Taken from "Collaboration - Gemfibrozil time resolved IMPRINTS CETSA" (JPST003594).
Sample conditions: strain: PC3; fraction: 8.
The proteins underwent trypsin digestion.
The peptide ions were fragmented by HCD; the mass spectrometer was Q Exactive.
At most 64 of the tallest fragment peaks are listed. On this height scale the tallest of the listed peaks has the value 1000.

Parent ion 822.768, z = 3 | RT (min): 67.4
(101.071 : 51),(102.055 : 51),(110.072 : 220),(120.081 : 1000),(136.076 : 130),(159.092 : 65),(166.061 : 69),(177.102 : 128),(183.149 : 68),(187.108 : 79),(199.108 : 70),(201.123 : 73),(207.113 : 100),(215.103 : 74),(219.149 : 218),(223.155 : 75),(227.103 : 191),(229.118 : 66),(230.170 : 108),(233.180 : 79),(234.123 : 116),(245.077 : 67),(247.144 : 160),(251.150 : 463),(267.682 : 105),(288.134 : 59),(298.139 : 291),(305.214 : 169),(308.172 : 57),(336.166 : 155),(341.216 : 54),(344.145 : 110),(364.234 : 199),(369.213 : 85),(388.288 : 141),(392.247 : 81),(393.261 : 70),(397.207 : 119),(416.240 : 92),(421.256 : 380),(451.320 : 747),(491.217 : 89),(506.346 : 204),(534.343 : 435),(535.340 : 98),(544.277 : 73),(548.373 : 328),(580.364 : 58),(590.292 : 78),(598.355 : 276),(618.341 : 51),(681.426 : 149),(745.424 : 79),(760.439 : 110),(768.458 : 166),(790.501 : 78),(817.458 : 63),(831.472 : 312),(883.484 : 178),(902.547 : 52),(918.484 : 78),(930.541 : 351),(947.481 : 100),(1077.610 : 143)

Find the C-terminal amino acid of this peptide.
K, that is, lysine.

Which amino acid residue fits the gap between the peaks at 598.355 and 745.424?
The gap comes to 147.069. The residue that fits is phenylalanine (F), residue mass 147.068.

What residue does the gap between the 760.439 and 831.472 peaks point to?
Gap 71.033: alanine (A), residue mass 71.037.

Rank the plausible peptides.
LHLGIPEAVFVEDVDSFM[Oxidation]K[TMTpro]
Probability: 99%

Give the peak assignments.
102.055: imm. E
110.072: imm. H
120.081: imm. F
187.108: DV-CO internal
199.108: PE-CO internal
201.123: VE-CO internal
215.103: DV internal
219.149: VF-CO internal
223.155: a2
227.103: PE internal
229.118: VE internal
245.077: ED internal
247.144: VF internal
251.150: b2
298.139: PEA internal
305.214: intact tag
308.172: HLG internal
344.145: VED internal
364.234: b3
393.261: a4
397.207: GIPE internal
416.240: b8++
421.256: b4
451.320: y1
491.217: FVED internal
506.346: a5
534.343: b5
544.277: PEAVF internal
598.355: y2
681.426: y3-CH4SO
745.424: y3
760.439: b7
768.458: y4-CH4SO
831.472: b8
883.484: y5-CH4SO
902.547: a9
930.541: b9
947.481: y5
1077.610: b10

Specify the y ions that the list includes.
y1, y2, y3 and y5.